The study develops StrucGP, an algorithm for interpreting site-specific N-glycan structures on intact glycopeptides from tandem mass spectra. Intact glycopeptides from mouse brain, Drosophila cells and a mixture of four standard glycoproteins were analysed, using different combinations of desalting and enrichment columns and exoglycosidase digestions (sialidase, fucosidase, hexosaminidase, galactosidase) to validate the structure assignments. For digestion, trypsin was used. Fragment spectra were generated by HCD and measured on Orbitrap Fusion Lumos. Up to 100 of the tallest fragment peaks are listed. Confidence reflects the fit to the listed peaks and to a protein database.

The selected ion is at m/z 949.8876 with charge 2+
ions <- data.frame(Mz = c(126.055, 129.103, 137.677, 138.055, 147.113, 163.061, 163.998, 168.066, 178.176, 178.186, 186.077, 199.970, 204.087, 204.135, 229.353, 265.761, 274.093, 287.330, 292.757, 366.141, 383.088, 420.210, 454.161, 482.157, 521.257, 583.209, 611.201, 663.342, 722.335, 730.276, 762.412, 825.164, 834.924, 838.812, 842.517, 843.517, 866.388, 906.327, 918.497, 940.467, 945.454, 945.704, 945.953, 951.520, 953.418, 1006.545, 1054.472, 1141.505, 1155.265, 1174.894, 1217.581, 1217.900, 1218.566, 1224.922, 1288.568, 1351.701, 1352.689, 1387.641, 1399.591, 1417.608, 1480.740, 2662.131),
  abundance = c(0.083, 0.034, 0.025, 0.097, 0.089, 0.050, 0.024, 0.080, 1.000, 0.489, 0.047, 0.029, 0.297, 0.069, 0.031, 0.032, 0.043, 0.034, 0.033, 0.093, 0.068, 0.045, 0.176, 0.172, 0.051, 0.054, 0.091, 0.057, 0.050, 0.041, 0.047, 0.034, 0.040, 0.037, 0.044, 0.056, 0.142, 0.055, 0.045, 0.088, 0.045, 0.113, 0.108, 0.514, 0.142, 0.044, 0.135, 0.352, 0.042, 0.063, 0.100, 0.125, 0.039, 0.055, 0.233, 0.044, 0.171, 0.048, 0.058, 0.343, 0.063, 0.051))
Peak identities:
  147.113 y1 +K
  204.135 y2 +G
  420.210 y4 +DT
  521.257 y5 +T
  722.335 y7 +SN
  866.388 y9 +GS
  953.418 y10 +S
  1054.472 y11 +T
  1141.505 y12 +S
  1288.568 y13 +F
  1417.608 y14 +E
  383.088 b4
  482.157 b5 +V
  611.201 b6 +E
  129.103 y1-H2O
  1399.591 y14-H2O
  454.161 a5
Assignment: SC[Trioxidation]SGVEFSTSGSSNTDTGK
Probability: 85%
Alternative assignments: another sequence or form, 15%
PTMs: trioxidation on C2
Molecular formula: C72H115N21O37S
Neutral mass: 1897.761 Da
Order taken from the database: S1-G4, G11-S12, S13-N14, D16-T17